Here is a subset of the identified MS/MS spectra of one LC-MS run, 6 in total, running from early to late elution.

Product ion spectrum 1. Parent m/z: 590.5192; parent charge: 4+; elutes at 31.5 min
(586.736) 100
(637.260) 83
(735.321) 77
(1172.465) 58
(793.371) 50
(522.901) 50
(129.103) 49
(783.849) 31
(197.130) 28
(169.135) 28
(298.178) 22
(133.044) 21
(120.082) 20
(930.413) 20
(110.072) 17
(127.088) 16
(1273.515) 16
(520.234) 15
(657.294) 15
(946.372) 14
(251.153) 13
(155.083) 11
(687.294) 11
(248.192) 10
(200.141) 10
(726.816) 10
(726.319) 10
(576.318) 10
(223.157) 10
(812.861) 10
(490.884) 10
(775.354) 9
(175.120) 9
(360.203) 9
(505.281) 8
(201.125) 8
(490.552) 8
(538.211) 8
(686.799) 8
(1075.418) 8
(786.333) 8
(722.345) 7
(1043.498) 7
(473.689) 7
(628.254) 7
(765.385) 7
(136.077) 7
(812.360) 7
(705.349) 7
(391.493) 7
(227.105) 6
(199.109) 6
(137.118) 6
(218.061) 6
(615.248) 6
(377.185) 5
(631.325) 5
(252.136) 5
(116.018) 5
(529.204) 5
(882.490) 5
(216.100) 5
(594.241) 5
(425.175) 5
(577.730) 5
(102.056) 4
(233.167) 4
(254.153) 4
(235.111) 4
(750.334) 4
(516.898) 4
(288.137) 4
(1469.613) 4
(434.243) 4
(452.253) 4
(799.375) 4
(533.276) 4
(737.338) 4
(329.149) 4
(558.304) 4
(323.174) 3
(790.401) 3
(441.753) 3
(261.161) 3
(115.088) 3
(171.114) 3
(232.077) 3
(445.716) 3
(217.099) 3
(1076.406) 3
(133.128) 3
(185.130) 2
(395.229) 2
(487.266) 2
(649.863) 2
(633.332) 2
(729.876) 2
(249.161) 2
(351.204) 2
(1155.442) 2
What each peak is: 175.12 y1 +R, 360.20 y3 +GQ, 520.23 y4 +C[+57.0215], 657.29 y5 +H, 329.15 y5²⁺, 786.33 y6 +E, 946.37 y7 +C[+57.0215], 473.69 y7²⁺, 1075.42 y8 +E, 538.21 y8²⁺, 1172.47 y9 +P, 586.74 y9²⁺, 391.49 y9³⁺, 1273.52 y10 +T, 637.26 y10²⁺, 425.18 y10³⁺, 686.80 y11²⁺ +V, 735.32 y12²⁺ +P, 490.55 y12³⁺, 783.85 y13²⁺ +P, 522.90 y13³⁺, 812.36 y14²⁺ +G, 200.14 b2 +AK, 434.24 b4 +FS, 505.28 b5 +A, 576.32 b6 +A, 793.37 b8 +C[+57.0215]G, 445.72 b9²⁺ +P, 529.20 y8-H2O²⁺, 1155.44 y9-NH3, 577.73 y9-H2O²⁺, 628.25 y10-H2O²⁺, 726.32 y12-H2O²⁺, 487.27 b5-H2O, 558.30 b6-H2O, 775.35 b8-H2O, 127.09 internal GP-CO, 155.08 internal GP, 169.14 internal PV-CO, 171.11 internal TP-CO, 197.13 internal PV, 199.11 internal TP, 201.13 internal VT, 217.10 internal FS-H2O, 218.06 internal C[+57.0215]G, 227.11 internal PE, 232.08 internal AC[+57.0215], 235.11 internal FS, 252.14 internal GPP, 298.18 internal PVT, 351.20 internal GPPV, 377.19 internal FSAA, 395.23 internal PPVT, 102.06 imm. E, 110.07 imm. H, 120.08 imm. F, 133.04 imm. C(cam), 490.88 y12³⁺ isotope, 726.82 y12-H2O²⁺ isotope, 812.86 y14²⁺ isotope
ID: AKFSAAC[+57.0215]GPPVTPEC[+57.0215]EHC[+57.0215]GQR [98%]
Theoretical neutral mass: 2358.0304 Da | Source protein: tRNA (guanine(26)-N(2))-dimethyltransferase (TRMT1, Q9NXH9) | Taxon: Homo sapiens

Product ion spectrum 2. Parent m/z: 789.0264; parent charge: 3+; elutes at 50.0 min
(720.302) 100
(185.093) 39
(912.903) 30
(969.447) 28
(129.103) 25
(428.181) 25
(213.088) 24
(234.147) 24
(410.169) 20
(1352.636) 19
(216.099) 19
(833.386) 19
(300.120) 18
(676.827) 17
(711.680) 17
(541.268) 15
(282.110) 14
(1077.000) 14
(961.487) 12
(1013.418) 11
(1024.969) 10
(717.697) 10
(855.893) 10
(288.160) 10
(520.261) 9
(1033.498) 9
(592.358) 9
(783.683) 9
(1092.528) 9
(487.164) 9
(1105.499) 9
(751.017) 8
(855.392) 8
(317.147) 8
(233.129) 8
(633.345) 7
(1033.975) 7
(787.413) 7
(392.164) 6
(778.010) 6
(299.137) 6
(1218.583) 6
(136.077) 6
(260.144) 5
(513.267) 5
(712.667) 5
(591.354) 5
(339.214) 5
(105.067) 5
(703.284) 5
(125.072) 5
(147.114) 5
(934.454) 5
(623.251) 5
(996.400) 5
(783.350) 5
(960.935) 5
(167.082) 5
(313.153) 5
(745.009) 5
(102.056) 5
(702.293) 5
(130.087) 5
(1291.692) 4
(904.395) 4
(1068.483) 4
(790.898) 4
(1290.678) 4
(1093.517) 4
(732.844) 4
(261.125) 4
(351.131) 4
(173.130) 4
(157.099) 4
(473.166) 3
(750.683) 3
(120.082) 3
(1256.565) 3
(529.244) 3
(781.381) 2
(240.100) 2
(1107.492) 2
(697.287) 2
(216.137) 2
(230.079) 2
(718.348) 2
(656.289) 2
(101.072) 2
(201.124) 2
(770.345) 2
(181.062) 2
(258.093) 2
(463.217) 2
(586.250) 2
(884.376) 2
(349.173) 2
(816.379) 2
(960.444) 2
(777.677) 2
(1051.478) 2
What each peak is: 147.11 y1 +K, 234.15 y2 +S, 349.17 y3 +D, 463.22 y4 +N, 623.25 y5 +C[+57.0215], 720.30 y6 +P, 833.39 y7 +I, 961.49 y8 +K, 1092.53 y9 +M, 1352.64 y11 +PY, 676.83 y11²⁺, 855.39 y14²⁺ +NNE, 912.90 y15²⁺ +D, 969.45 y16²⁺ +I, 1077.00 y18²⁺ +SQ, 750.68 y19³⁺ +P, 213.09 b2 +DP, 300.12 b3 +S, 428.18 b4 +Q, 541.27 b5 +I, 656.29 b6 +D, 770.35 b7 +N, 884.38 b8 +N, 1013.42 b9 +E, 129.10 y1-H2O, 130.09 y1-NH3, 216.14 y2-H2O, 702.29 y6-H2O, 703.28 y6-NH3, 732.84 y12-NH3²⁺, 904.40 y15-NH3²⁺, 960.44 y16-H2O²⁺, 960.94 y16-NH3²⁺, 1024.97 y17-NH3²⁺, 1068.48 y18-NH3²⁺, 282.11 b3-H2O, 410.17 b4-H2O, 996.40 b9-NH3, 185.09 a2, 513.27 a5, 783.35 parent-NH3³⁺, 216.10 internal SQ, 230.08 internal DN, 233.13 internal PY-CO, 258.09 internal PC[+57.0215], 260.14 internal MK, 261.13 internal PY, 313.15 internal PSQ, 392.16 internal PYM, 473.17 internal DNNE, 487.16 internal PC[+57.0215]ND, 520.26 internal PYMK, 633.35 internal PYMKI, 101.07 imm. Q, 102.06 imm. E, 136.08 imm. Y, 783.68 parent-NH3³⁺ isotope, 855.89 y14²⁺ isotope
ID: DPSQIDNNEPYMKIPC[+57.0215]NDSK [99%]
Theoretical neutral mass: 2364.0362 Da | Source protein: Eukaryotic translation initiation factor 3 subunit I (EIF3I, Q13347) | Taxon: Homo sapiens

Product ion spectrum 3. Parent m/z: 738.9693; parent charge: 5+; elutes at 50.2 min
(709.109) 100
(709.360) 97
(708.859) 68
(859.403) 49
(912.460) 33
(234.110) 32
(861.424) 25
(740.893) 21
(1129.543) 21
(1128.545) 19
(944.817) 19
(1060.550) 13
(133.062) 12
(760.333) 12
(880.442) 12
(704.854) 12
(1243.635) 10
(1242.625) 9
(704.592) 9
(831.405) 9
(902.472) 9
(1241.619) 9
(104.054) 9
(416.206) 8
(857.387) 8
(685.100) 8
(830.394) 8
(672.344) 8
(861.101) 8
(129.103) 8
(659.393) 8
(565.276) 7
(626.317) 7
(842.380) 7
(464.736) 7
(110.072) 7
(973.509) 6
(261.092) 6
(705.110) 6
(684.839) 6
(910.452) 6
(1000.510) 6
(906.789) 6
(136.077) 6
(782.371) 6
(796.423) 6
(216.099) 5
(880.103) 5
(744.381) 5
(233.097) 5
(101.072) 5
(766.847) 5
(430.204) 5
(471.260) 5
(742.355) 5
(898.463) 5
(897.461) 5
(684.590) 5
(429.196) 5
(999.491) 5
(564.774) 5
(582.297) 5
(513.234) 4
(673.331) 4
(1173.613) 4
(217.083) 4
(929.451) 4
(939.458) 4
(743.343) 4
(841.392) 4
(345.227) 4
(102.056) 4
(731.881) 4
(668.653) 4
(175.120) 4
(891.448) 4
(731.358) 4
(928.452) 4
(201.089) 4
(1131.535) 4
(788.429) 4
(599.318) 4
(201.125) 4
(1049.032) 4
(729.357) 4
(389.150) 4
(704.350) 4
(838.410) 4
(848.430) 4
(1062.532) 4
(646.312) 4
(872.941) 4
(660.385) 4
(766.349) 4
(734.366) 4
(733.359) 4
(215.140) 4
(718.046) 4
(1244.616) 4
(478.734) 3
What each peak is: 175.12 y1 +R, 345.23 y3 +AV, 659.39 y6 +NSL, 788.43 y7 +E, 902.47 y8 +N, 973.51 y9 +A, 1060.55 y10 +S, 1173.61 y11 +I, 744.38 y14²⁺ +GEK, 872.94 y16²⁺ +QE, 582.30 y16³⁺, 1128.55 y20²⁺, 1242.63 y22²⁺ +EV, 861.10 y23³⁺ +P, 880.10 y24³⁺ +G, 912.46 y25³⁺ +P, 944.82 y26³⁺ +P, 261.09 b2 +ME, 389.15 b3 +Q, 760.33 b6 +KEN, 859.40 b7 +V, 430.20 b7²⁺, 478.73 b8²⁺ +P, 841.39 b7-H2O, 842.38 b7-NH3, 233.10 a2, 831.41 a7, 471.26 internal KENV, 101.07 imm. Q, 102.06 imm. E, 104.05 imm. M, 110.07 imm. H, 880.44 y24³⁺ isotope
ID: MEQKENVPPGPEVC[+57.0215]ITHQEGEKISANENSLAVR [99%]
Theoretical neutral mass: 3689.7778 Da | Source protein: LIM domain and actin-binding protein 1 (LIMA1, Q9UHB6) | Taxon: Homo sapiens

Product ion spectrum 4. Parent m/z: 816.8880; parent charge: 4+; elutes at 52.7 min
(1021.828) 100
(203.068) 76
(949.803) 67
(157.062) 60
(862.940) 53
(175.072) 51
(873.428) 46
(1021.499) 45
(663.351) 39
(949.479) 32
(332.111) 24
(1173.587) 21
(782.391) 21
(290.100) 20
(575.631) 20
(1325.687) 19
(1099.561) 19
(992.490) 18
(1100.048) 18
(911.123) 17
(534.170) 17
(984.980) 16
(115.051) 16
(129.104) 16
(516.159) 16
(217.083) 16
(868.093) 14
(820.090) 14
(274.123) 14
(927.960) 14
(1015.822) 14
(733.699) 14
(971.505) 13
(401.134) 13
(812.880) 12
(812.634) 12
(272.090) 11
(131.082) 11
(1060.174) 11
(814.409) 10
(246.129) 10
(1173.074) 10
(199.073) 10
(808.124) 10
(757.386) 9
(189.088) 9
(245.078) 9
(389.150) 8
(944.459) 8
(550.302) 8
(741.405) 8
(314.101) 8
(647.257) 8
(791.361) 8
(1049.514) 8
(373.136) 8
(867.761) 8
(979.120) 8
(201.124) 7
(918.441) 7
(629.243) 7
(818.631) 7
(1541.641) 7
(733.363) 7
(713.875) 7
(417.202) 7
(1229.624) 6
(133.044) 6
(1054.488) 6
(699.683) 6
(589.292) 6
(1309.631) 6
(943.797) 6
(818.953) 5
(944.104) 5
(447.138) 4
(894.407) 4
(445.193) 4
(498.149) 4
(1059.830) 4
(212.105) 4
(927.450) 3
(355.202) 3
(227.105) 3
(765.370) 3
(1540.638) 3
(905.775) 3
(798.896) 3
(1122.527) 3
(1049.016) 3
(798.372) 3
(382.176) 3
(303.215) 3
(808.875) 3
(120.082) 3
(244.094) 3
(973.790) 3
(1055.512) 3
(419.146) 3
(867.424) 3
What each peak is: 303.22 y2 +RK, 741.41 y5 +QFY, 971.51 y7 +TE, 550.30 y8²⁺ +K, 1325.69 y10 +PE, 663.35 y10²⁺, 713.88 y11²⁺ +T, 757.39 y12²⁺ +S, 814.41 y13²⁺ +N, 862.94 y14²⁺ +P, 575.63 y14³⁺, 927.45 y15²⁺ +E, 984.98 y16²⁺ +D, 1049.02 y17²⁺ +K, 699.68 y17³⁺, 1099.56 y18²⁺ +T, 733.36 y18³⁺, 1173.07 y19²⁺ +F, 782.39 y19³⁺, 1229.62 y20²⁺ +L, 820.09 y20³⁺, 1309.63 y21²⁺ +C[+57.0215], 873.43 y21³⁺, 911.12 y22³⁺ +I, 949.48 y23³⁺ +D, 992.49 y24³⁺ +E, 1021.50 y25³⁺ +S, 1059.83 y26³⁺ +D, 203.07 b2 +SD, 290.10 b3 +S, 419.15 b4 +E, 534.17 b5 +D, 647.26 b6 +I, 1540.64 b13, 129.10 y1-H2O, 918.44 y15-H2O²⁺, 272.09 b3-H2O, 401.13 b4-H2O, 516.16 b5-H2O, 629.24 b6-H2O, 175.07 a2, 812.63 parent-NH3⁴⁺, 189.09 internal ST, 199.07 internal SE-H2O, 212.11 internal PN, 217.08 internal SE, 227.11 internal EP, 245.08 internal ED, 246.13 internal IC[+57.0215]-CO, 274.12 internal IC[+57.0215], 314.10 internal DSE-H2O, 332.11 internal DSE, 355.20 internal PEK, 389.15 internal DIC[+57.0215], 445.19 internal SEDI, 447.14 internal DSED, 120.08 imm. F, 133.04 imm. C(cam), 733.70 y18³⁺ isotope, 812.88 parent-NH3⁴⁺ isotope, 1021.83 y25³⁺ isotope, 1060.17 y26³⁺ isotope
ID: SDSEDIC[+57.0215]LFTKDEPNSTPEKTEQFYRK [99%]
Theoretical neutral mass: 3263.4929 Da | Source protein: Ribosomal L1 domain-containing protein 1 (RSL1D1, O76021) | Taxon: Homo sapiens

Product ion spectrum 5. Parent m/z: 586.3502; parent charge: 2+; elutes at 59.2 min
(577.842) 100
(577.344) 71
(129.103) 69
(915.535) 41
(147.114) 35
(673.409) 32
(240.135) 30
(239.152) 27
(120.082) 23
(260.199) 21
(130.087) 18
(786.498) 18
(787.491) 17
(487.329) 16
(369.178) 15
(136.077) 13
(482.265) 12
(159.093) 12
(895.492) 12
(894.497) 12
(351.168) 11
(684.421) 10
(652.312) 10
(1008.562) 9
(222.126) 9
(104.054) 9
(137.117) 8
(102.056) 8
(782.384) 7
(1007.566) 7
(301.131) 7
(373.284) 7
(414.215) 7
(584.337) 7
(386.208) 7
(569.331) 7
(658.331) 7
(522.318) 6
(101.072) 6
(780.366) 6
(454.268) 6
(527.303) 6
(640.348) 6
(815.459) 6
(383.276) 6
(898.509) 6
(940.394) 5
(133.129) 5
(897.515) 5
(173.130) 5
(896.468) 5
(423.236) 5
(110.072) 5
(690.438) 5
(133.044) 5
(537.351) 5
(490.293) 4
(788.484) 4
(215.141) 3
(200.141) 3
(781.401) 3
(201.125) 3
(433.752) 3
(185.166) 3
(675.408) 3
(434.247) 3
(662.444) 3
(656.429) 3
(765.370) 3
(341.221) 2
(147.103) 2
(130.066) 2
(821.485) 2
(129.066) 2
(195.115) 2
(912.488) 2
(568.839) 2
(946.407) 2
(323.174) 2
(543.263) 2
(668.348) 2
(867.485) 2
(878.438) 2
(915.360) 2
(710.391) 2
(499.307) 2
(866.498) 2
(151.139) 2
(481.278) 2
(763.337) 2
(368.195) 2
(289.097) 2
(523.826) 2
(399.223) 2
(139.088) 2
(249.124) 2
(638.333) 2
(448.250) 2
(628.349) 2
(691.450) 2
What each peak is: 147.11 y1 +K, 260.20 y2 +L, 373.28 y3 +L, 487.33 y4 +N, 673.41 y5 +W, 786.50 y6 +L, 915.54 y7 +E, 522.32 y8²⁺ +K, 386.21 b3 +QKE, 912.49 b7, 129.10 y1-H2O, 130.09 y1-NH3, 897.52 y7-H2O, 898.51 y7-NH3, 239.15 b2-H2O, 240.14 b2-NH3, 368.20 b3-H2O, 369.18 b3-NH3, 481.28 b4-H2O, 482.27 b4-NH3, 668.35 b5-NH3, 781.40 b6-H2O, 782.38 b6-NH3, 894.50 b7-H2O, 1007.57 b8-H2O, 1008.56 b8-NH3, 101.07 a1, 577.34 parent-H2O²⁺, 577.84 parent-NH3²⁺, 301.13 internal WN, 341.22 internal NLL, 414.22 internal LWN, 527.30 internal LWNL, 543.26 internal ELWN, 102.06 imm. E, 159.09 imm. W
ID: QKELWNLLK [99%]
Theoretical neutral mass: 1170.6761 Da | Source protein: Inhibitor of nuclear factor kappa-B kinase subunit beta (IKBKB, O14920) | Taxon: Homo sapiens

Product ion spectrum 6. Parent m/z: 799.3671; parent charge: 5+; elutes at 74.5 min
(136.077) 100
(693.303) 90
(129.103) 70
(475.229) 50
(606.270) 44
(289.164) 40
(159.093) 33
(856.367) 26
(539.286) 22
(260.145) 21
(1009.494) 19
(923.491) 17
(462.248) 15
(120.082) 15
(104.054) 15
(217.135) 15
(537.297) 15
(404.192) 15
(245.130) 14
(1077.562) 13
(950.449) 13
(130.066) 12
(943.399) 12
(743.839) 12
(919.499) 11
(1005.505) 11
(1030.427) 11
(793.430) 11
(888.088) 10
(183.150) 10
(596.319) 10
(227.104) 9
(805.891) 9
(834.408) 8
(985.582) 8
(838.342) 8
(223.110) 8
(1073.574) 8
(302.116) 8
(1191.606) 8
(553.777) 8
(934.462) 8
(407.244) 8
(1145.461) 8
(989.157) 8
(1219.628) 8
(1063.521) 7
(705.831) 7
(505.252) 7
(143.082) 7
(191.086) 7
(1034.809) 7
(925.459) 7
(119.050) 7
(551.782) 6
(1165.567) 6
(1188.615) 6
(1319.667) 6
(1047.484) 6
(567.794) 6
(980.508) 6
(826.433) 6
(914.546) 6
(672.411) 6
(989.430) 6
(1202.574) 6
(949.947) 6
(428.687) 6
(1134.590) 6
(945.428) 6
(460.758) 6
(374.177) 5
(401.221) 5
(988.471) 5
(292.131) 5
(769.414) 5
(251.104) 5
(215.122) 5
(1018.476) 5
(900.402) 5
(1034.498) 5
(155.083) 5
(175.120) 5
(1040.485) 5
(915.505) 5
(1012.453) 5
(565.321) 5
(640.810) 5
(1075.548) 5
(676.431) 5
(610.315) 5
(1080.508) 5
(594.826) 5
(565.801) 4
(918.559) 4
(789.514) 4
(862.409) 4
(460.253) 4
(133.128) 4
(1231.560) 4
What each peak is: 175.12 y1 +R, 289.16 y2 +N, 404.19 y3 +D, 475.23 y4 +A, 606.27 y5 +M, 693.30 y6 +S, 856.37 y7 +Y, 428.69 y7²⁺, 943.40 y8 +S, 1030.43 y9 +S, 1145.46 y10 +D, 1012.45 y25³⁺, 260.15 b2 +MK, 743.84 b12²⁺, 900.40 b15²⁺ +PSE, 949.95 b16²⁺ +V, 1063.52 b18²⁺ +KV, 888.09 b22³⁺, 988.47 b24³⁺ +WD, 217.14 internal PF-CO, 223.11 internal SY-CO, 227.10 internal EP, 245.13 internal PF, 251.10 internal SY, 302.12 internal WD, 374.18 internal PEF, 838.34 internal PEFYWD, 104.05 imm. M, 120.08 imm. F, 136.08 imm. Y, 159.09 imm. W
ID: MKPFPMEPYNHNPSEVKVPEFYWDSSYSMADNR [98%]
Theoretical neutral mass: 3991.7644 Da | Source protein: Nonsense-mediated mRNA decay factor SMG7 (SMG7, Q92540) | Taxon: Homo sapiens

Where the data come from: The sample was obtained from Homo sapiens. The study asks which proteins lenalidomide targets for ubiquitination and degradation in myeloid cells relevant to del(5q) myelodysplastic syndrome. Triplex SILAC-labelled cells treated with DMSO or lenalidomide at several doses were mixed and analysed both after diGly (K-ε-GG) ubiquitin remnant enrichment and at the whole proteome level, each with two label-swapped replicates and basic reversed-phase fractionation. Sample details: extract: whole proteome; method: triplex SILAC (light/medium/heavy), basic reversed-phase fractionation, Q Exactive; silac mix: light DMSO, medium lenalidomide 1 uM, heavy lenalidomide 10 uM; fraction: 19. The peptides come from proteins digested with trypsin. Tandem mass spectra were obtained by HCD.